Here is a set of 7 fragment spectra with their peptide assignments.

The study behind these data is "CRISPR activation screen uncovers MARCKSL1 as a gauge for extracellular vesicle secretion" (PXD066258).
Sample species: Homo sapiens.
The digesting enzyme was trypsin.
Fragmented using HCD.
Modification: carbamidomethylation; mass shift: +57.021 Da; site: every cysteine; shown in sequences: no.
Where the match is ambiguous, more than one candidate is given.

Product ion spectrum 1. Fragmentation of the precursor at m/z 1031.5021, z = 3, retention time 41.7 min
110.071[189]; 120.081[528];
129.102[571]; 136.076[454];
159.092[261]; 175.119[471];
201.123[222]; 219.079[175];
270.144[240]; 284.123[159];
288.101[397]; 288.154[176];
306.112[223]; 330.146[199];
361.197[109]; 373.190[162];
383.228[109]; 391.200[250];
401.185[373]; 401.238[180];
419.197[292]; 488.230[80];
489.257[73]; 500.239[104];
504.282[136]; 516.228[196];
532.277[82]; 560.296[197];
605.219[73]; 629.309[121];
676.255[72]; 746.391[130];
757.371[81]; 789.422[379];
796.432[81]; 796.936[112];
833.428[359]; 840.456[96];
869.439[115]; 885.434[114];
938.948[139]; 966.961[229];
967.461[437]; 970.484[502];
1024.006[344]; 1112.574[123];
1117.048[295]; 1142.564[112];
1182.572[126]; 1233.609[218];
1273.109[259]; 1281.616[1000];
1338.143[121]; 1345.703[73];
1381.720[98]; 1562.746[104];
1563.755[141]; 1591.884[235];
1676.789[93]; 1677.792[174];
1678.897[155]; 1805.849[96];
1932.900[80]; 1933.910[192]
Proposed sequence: MSSLLPTMWLGAQNGCLYVHSSVAQWR (99%)
Peak identities: y1 +R 175.12, y2 +W 361.20, y3 +Q 489.26, y4 +A 560.30, y6 +SV 746.39, y7 +S 833.43, y8 +H 970.48, y11 +LYV 1345.70, y13 +GC 1562.75, y14 +N 1676.79, y17 +GAQ 1932.90, y17++ 966.96, b2 +MS 219.08, b3 +S 306.11, b4 +L 419.20, b5 +L 532.28, b3-H2O 288.10, b4-H2O 401.19, b10-H2O 1142.56, a4 391.20, a5 504.28, int(SSL-H2O) 270.14, int(SSL) 288.15, int(PTM) 330.15, int(SSLL) 401.24, int(MWLG) 488.23, int(PTMW) 516.23, int(PTMWL) 629.31, imm H 110.07, imm Y 136.08, imm W 159.09, y17++ 13C 967.46, y13 13C 1563.76, y14 13C 1677.79

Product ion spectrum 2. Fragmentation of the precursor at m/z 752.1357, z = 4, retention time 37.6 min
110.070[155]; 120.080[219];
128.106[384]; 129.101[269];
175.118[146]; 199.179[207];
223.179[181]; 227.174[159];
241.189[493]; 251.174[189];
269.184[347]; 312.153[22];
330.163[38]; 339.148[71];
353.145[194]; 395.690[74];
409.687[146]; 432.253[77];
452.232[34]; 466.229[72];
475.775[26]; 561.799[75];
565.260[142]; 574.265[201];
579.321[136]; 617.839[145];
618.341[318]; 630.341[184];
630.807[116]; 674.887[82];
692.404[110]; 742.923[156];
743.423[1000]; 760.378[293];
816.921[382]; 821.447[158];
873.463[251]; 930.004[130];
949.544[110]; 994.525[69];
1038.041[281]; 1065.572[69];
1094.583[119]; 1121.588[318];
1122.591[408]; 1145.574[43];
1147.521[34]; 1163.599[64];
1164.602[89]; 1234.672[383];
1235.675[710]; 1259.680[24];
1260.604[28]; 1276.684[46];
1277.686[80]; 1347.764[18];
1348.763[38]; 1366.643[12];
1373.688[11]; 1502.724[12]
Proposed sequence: CQHAAHIISELILTAQERDGFGGLAAAR (90%)
Peak identities: y1 +R 175.12, y15++ 760.38, y16++ +L 816.92, y17++ +I 873.46, y18++ +L 930.00, y19++ +E 994.53, y20++ +S 1038.04, y21++ +I 1094.58, b6++ 353.15, b7++ +I 409.69, b8++ +I 466.23, b10 +SE 1147.52, b10++ 574.27, b11 +L 1260.60, b11++ 630.81, b12 +I 1373.69, y15-NH3 1502.72, b10-H2O++ 565.26, int(ISE-H2O) 312.15, int(ISE) 330.16, imm H 110.07, imm F 120.08

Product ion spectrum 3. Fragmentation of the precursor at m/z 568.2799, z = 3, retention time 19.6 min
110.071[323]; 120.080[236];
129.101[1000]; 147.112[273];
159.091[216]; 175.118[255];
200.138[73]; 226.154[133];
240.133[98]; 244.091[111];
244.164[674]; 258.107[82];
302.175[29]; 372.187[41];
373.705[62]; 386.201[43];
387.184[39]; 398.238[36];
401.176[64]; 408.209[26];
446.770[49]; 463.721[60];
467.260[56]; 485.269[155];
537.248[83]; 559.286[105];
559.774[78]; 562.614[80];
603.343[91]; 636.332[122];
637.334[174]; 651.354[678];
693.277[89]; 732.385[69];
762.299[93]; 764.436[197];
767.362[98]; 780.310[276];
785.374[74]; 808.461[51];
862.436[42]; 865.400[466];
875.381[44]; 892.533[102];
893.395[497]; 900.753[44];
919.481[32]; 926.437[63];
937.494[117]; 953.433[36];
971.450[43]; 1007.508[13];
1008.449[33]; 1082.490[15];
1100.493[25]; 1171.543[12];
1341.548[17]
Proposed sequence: EELRQEWEAKQEK (90%)
Peak identities: y1 +K 147.11, y5 603.34, y5++ 302.18, y6 +E 732.39, b6 785.37, b7 +W 971.45, b8 +E 1100.49, y1-H2O 129.10, y3-H2O 386.20, y3-NH3 387.18, b6-H2O 767.36, b7-H2O 953.43, b8-H2O 1082.49, imm W 159.09

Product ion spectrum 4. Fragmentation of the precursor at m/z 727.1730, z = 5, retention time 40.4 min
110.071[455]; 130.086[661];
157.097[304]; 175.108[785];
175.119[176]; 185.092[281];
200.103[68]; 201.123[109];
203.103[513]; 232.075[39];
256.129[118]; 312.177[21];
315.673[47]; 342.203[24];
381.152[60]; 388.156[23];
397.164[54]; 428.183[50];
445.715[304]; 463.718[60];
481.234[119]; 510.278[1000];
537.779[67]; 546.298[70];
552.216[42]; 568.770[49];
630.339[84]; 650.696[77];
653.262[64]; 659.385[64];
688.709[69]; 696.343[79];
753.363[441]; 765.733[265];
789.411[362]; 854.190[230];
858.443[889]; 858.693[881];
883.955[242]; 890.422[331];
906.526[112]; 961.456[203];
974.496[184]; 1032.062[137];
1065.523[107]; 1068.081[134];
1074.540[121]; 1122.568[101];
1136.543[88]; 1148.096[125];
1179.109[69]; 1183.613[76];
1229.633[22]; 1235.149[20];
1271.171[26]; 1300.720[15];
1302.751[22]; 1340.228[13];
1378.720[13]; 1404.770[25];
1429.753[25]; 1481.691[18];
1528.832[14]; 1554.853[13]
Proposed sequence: TTANNDHTVLSLACAGGHLAVVELLLAHGADPTHR (90%)
Peak identities: y1 +R 175.12, y2 +H 312.18, y4 +PT 510.28, y6 +AD 696.34, y7 +G 753.36, y8 +H 890.42, y8++ 445.72, y9 +A 961.46, y9++ 481.23, y10 +L 1074.54, y10++ 537.78, y12 +LL 1300.72, y13 +E 1429.75, y14 +V 1528.83, y20++ 1032.06, b2 +TT 203.10, b8++ 428.18, b2-H2O 185.09, b3-H2O 256.13, b11-H2O 1136.54, b11-H2O++ 568.77, a2 175.11, int(TV) 201.12, int(AC) 232.08, int(VEL) 342.20, int(HGAD) 381.15, imm H 110.07

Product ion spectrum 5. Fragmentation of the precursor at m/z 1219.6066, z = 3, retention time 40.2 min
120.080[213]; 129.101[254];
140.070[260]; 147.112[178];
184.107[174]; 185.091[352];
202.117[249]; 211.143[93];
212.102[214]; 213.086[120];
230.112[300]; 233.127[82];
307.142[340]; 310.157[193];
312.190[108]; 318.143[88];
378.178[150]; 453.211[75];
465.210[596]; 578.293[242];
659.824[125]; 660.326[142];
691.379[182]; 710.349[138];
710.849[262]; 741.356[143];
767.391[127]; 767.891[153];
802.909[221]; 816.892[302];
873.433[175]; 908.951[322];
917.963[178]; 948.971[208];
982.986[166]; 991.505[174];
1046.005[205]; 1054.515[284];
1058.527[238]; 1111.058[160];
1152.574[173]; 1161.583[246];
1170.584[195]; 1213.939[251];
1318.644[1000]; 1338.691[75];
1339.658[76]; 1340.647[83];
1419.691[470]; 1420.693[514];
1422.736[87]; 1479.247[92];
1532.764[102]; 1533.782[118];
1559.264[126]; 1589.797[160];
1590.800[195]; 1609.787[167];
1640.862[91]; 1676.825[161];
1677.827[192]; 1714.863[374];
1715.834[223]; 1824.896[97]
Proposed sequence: QTPLTCSGHTRPVVDLAFSGITPYGYFLISACK (90%)
Peak identities: y1 +K 147.11, y2 +C 307.14, y3 +A 378.18, y4 +S 465.21, y5 +I 578.29, y6 +L 691.38, y9 +GYF 1058.53, y11 +PY 1318.64, y11++ 659.82, y12 +T 1419.69, y12++ 710.35, y13 +I 1532.76, y14 +G 1589.80, y15 +S 1676.83, b2 +QT 230.11, b14++ 767.89, y1-H2O 129.10, y21-NH3++ 1152.57, b2-H2O 212.10, b2-NH3 213.09, b15-NH3++ 816.89, b16-NH3++ 873.43, b17-NH3++ 908.95, b20-NH3++ 1054.52, b21-NH3++ 1111.06, b22-NH3++ 1161.58, a2 202.12, parent-NH3+++ 1213.94, int(PL) 211.14, int(TPL) 312.19, int(PYG) 318.14, int(PYGYFL) 741.36, imm F 120.08, y11++ 13C 660.33, y12 13C 1420.69, y14 13C 1590.80, y15 13C 1677.83

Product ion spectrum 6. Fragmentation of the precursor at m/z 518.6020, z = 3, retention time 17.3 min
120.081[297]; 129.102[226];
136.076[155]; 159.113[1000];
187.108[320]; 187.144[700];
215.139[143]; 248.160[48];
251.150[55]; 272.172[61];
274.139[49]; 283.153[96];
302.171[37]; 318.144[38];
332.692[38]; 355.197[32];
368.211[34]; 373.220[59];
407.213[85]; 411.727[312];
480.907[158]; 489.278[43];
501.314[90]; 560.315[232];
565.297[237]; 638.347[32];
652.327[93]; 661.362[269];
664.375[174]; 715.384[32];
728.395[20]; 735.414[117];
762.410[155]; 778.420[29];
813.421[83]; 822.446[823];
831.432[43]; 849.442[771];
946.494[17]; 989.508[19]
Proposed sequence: FNKKNEEVPGYTK (90%)
Peak identities: y2 +TK 248.16, y5 +PGY 565.30, y5++ 283.15, y6 +V 664.38, y6++ 332.69, b8 989.51, y1-H2O 129.10, imm F 120.08, imm Y 136.08

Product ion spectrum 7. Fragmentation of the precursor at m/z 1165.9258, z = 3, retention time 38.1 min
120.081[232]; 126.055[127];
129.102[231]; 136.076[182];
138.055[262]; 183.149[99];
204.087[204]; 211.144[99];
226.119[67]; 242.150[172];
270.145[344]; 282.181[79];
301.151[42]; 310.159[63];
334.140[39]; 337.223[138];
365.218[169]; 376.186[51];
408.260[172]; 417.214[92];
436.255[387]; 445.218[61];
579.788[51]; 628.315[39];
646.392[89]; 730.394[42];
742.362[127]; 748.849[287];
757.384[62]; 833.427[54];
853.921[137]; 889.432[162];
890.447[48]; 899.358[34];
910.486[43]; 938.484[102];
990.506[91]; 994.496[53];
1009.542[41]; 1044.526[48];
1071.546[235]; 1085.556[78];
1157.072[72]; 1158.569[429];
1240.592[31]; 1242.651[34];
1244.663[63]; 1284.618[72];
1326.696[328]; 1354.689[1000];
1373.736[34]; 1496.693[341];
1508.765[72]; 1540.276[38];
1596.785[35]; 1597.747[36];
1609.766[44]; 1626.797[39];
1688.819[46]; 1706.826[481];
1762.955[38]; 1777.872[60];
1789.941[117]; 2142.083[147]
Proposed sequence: (ac)-AGVFPYRGPGNPVPGPLAPLPDYMSEEKLQEK (90%)
Peak identities: y8 990.51, y10 +YM 1284.62, y12 +PD 1496.69, y12++ 748.85, y13 +L 1609.77, y14 +P 1706.83, y14++ 853.92, y15 +A 1777.87, y15++ 889.43, y17++ +PL 994.50, y19 +PG 2142.08, y19++ 1071.55, y28++ 1540.28, b3 +(ac)-AGV 270.15, b4 +F 417.21, b7 +PYR 833.43, b8 +G 890.45, b10 +PG 1044.53, b11 +N 1158.57, b11++ 579.79, b12++ +P 628.32, b13 +V 1354.69, b15 +PG 1508.77, b18 +PLA 1789.94, y1-H2O 129.10, y14-H2O 1688.82, a3 242.15, a13 1326.70, int(PL-CO) 183.15, int(PL) 211.14, int(PLA) 282.18, int(PGPL) 365.22, int(PGPLA) 436.26, imm F 120.08, imm Y 136.08